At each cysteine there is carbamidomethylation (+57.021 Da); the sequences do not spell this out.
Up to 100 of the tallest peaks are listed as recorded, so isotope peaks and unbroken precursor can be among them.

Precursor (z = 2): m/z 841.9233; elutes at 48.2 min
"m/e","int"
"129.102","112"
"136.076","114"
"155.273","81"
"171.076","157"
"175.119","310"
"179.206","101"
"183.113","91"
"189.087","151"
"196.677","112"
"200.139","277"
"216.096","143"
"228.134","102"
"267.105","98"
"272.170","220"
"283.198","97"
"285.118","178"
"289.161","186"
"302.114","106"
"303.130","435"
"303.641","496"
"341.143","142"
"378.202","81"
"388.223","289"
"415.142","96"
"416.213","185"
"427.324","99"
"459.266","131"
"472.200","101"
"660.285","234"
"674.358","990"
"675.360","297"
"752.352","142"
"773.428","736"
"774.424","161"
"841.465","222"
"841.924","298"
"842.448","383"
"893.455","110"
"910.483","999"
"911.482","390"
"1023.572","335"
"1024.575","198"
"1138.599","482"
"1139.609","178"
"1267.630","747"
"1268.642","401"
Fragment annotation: 171.076 b2-H2O+, 175.119 y1+, 189.087 b2+, 200.139 internal NI-CO, 216.096 internal TN, 228.134 internal NI, 285.118 b3-H2O+, 289.161 y2+, 303.130 b3+, 416.213 b4+, 459.266 y4+, 472.200 internal NIED, 660.285 b6+, 674.358 y6+, 675.360 y6+ iso1, 773.428 y7+, 774.424 y7+ iso1, 841.924 precursor++, 893.455 y8-NH3+, 910.483 y8+, 911.482 y8+ iso1, 1023.572 y9+, 1024.575 y9+ iso1, 1138.599 y10+, 1139.609 y10+ iso1, 1267.630 y11+, 1268.642 y11+ iso1
Peptide candidates: {"STNIEDLHVSQAVNR": "99%"}
Modified residues: none | Chemical formula: C69H115N23O26 | Monoisotopic mass: 1681.8384 Da | Error: -3.7 ppm | Matched intensity: 74% | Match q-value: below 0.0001 | Protein match: Centrosomal protein 20 (CEP20, Q96NB1) | Taxon: Homo sapiens | Neutral mass: 1681.832 Da | Order not shown by the fragments: S1-T2, S10-Q11, A12-V13

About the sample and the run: Species in the dataset: Caenorhabditis elegans and Homo sapiens. The digest was prepared with trypsin. Tandem mass spectra were obtained on Q Exactive HF by means of HCD fragmentation.